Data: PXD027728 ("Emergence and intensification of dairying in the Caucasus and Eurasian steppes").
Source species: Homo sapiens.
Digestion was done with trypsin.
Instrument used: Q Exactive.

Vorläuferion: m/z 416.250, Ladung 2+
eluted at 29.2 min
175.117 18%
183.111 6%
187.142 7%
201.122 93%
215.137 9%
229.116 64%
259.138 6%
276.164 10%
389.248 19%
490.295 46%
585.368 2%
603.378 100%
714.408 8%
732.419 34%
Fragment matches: 175.117 -> y1, 389.248 -> y3, 603.378 -> y5, 732.419 -> y6, 229.116 -> b2, 585.368 -> y5-18, 714.408 -> y6-18, 201.122 -> a2, 187.142 -> internal TL-28, 215.137 -> internal TL
Sequence: VETLTIR, 0.55
Observed mass: 830.485 Da